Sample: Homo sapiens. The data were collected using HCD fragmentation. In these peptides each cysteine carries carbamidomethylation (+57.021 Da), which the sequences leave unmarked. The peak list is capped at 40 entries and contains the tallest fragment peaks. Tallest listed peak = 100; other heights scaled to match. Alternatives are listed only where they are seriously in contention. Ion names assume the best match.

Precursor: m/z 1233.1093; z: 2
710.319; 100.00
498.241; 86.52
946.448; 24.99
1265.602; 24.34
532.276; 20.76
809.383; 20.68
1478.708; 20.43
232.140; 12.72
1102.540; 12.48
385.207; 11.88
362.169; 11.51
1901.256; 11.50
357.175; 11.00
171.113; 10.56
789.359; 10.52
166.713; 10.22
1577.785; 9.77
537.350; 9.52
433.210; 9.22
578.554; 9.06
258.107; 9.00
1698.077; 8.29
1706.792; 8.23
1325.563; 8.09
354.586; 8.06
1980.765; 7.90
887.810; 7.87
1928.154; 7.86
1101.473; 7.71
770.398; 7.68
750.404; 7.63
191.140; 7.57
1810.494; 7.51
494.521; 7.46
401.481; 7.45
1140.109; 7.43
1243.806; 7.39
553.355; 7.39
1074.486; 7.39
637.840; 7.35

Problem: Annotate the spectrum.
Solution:
232.140  y2 +GR
498.241  y4 +HE
710.319  y6 +PD
809.383  y7 +V
946.448  y8 +H
1102.540  y10 +GV
1265.602  y11 +Y
1478.708  y13 +NV
1577.785  y14 +V
171.113  b2 +GL
385.207  b4 +VD
532.276  b5 +F
258.107  QE internal
357.175  VQE internal
362.169  VDF internal

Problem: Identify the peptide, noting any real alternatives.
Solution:
1. GLVDFVQEVNVYGVHVPDHEGR 99%

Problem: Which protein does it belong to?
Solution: Long-chain fatty acid transport protein 2 (SLC27A2, O14975), residues 502 to 523.

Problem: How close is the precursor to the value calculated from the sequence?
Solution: -3.8 ppm, based on a calculated m/z of 1233.1140.

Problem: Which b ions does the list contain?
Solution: b2, b4 and b5.